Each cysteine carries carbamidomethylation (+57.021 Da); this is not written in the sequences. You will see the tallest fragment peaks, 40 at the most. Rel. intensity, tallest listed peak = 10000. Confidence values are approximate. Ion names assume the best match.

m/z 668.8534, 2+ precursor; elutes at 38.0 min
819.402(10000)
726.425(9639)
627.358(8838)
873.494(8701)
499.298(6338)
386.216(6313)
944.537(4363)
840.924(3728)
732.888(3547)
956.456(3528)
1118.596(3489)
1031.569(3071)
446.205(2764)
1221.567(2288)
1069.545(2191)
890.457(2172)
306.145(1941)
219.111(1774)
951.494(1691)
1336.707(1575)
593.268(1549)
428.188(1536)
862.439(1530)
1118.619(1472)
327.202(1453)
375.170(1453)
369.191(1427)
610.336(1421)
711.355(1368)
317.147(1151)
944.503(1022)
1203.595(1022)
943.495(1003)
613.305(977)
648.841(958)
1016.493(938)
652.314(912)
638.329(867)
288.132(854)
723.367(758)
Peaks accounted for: b2 219.111, b3-H2O 288.132, b3 306.145, y4-NH3 369.191, b4-H2O 375.170, y4 386.216, b5-H2O 446.205, y5 499.298, b6-H2O 593.268, y6-NH3 610.336, y6 627.358, y7 726.425, y8 873.494, y9 944.537, b9 951.494, y10 1031.569, y11 1118.596, p 1336.707
Candidate: AFSSAFVQLPGGR
Assignment confidence: 99%
Other contenders: -
Formula: C61H93N17O17 | Calculated monoisotopic mass: 1335.6935 Da | Precursor mass error: -1.0 ppm | Source protein: Ribonuclease, CafA family (CCNA_02426, A0A0H3C9R2) | Location: 60-72 | Taxon: Caulobacter vibrioides | Measured neutral mass: 1335.692 Da
Likely also present: NLVSEPANILHPEEFAAR, 3+, precursor 669.68. Ions: b3 327.202, y7 819.402, y8 956.456, y9 1069.545

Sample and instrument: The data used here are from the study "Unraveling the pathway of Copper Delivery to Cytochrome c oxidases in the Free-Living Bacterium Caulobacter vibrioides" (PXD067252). Species sampled: Caulobacter vibrioides NA1000. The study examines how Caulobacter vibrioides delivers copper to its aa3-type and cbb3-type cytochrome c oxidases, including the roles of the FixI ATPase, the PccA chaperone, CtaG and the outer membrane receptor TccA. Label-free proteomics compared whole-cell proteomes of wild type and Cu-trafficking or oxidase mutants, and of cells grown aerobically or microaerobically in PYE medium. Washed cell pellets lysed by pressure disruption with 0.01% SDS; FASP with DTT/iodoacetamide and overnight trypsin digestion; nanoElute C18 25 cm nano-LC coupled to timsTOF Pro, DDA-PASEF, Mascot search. Protein digestion was performed with trypsin. Instrument | timsTOF Pro.